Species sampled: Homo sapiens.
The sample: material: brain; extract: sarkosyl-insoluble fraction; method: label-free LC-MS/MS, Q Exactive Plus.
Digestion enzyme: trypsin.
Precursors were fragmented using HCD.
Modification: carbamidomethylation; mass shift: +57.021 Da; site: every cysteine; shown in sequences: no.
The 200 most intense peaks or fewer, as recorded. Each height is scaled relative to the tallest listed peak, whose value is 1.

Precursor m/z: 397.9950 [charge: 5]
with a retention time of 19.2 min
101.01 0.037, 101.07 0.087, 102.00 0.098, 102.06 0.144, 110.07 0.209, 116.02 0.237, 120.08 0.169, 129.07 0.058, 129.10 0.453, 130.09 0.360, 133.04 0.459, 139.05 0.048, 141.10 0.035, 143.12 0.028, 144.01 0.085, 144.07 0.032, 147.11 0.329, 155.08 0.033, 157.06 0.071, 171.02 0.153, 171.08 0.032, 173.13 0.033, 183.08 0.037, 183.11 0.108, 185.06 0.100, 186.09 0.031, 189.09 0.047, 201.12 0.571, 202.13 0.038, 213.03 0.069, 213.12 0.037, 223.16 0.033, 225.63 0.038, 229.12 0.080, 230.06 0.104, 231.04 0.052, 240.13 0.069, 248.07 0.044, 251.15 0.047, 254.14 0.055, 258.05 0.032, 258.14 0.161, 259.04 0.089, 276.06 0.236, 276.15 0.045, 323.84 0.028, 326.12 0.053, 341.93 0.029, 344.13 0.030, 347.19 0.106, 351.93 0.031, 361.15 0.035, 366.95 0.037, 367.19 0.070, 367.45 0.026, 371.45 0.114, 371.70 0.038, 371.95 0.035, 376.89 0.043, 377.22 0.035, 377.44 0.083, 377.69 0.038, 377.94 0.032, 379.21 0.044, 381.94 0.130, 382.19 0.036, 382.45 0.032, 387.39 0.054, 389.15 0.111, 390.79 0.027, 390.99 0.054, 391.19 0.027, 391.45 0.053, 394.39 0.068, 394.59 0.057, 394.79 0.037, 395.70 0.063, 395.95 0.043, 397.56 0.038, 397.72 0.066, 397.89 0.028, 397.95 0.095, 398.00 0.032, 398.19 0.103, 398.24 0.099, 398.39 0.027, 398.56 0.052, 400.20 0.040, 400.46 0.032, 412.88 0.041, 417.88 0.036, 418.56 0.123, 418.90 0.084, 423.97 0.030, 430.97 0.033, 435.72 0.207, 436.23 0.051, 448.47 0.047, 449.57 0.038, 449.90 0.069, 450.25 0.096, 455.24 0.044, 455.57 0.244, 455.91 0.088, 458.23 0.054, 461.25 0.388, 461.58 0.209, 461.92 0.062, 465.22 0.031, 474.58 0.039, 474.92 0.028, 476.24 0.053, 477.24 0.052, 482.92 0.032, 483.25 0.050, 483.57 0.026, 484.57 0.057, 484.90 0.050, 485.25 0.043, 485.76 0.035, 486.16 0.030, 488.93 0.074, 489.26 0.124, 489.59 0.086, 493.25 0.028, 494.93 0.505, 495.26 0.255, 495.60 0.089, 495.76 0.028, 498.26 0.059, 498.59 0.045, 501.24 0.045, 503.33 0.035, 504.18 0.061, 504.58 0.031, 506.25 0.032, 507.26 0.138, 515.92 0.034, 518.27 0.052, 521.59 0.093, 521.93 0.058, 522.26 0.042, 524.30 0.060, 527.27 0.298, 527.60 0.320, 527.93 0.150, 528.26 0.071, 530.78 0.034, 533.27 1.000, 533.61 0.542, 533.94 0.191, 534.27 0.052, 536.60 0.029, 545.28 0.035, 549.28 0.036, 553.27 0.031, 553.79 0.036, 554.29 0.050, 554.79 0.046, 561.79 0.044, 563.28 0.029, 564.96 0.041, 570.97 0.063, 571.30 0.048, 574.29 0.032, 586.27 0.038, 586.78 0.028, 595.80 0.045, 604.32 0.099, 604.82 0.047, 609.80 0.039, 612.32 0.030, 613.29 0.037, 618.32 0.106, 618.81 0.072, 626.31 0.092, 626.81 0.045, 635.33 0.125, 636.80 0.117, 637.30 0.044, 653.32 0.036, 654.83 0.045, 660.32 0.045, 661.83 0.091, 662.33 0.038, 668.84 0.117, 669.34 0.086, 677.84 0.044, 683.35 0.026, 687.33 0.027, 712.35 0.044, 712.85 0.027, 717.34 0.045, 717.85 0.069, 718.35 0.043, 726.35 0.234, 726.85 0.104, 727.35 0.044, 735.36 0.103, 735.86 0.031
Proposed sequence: CDLDTQRQVTRHEAEK
Match probability: 99%
Modified residues: only the fixed ones | Monoisotopic mass: 1984.9385 Da | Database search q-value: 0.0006 | From protein: Ras-related protein Rab-39B (RAB39B, Q96DA2) | Taxon: Homo sapiens | Residues whose order the peaks leave open: C1-D2, T10-R11
Fragment ions: 147.11 y1 | 276.15 y2 | 347.19 y3 | 476.24 y4 | 613.29 y5 | 435.72 y7++ | 323.84 y8+++ | 549.28 y9++ | 418.56 y10+++ | 461.25 y11+++ | 494.93 y12+++ | 533.27 y13+++ | 570.97 y14+++ | 276.06 b2 | 389.15 b3 | 504.18 b4 | 687.33 b11++ | 129.10 y1-H2O | 130.09 y1-NH3 | 258.14 y2-H2O | 458.23 y4-H2O | 258.05 b2-H2O | 486.16 b4-H2O | 133.04 a1 | 248.07 a2 | 361.15 a3 | 394.39 p-H2O^5 | 394.59 p-NH3^5 | 398.00 p^5 | 501.24 int DTQR | 101.07 Imm-Q | 102.06 Imm-E | 110.07 Imm-H | 394.79 p-NH3^5 isotope | 418.90 y10+++ isotope | 436.23 y7++ isotope | 461.58 y11+++ isotope | 461.92 y11+++ 2nd isotope | 495.26 y12+++ isotope | 495.60 y12+++ 2nd isotope | 533.61 y13+++ isotope | 533.94 y13+++ 2nd isotope | 534.27 y13+++ 3rd isotope | 571.30 y14+++ isotope